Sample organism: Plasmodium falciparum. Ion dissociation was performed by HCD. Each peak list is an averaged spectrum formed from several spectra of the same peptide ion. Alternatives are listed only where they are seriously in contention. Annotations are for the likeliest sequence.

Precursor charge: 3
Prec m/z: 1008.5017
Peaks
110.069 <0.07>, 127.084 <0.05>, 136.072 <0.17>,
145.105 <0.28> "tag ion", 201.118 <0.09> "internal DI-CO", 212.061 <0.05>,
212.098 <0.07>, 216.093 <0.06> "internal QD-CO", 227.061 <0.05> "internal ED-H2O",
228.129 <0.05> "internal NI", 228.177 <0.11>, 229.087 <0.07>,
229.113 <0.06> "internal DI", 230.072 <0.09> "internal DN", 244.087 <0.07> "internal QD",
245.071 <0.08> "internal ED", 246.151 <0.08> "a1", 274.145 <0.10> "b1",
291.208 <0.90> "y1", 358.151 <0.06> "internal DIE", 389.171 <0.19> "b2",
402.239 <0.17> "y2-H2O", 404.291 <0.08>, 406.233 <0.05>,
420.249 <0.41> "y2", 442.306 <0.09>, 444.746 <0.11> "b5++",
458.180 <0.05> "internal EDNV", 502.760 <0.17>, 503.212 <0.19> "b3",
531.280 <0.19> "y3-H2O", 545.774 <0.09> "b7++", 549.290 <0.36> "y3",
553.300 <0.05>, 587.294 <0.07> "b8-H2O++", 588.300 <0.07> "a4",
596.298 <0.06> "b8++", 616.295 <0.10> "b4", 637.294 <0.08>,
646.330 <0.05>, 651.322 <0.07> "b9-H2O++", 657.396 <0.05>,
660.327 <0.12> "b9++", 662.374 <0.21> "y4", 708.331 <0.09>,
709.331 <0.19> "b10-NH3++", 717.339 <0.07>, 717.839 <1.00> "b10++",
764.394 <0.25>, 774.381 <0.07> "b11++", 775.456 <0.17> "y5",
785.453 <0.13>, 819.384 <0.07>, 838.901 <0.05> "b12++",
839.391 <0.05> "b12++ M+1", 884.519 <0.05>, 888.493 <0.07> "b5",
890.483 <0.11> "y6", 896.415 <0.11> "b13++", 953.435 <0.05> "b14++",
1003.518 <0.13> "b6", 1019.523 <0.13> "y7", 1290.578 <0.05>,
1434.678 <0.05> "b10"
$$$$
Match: (+144.10)-EDNIK(+144.10)DSTQDIEDNVEDLIEEK(+144.10) (0.99)
Modifications: an iTRAQ 4-plex tag on the N-terminus, an iTRAQ 4-plex tag on K5 and an iTRAQ 4-plex tag on K22; Chemical formula: C118[13C]9H207N30[15N]3O51; Calculated mass: 3022.4832 Da; Intensity explained: 77%; Residues whose order the peaks leave open: none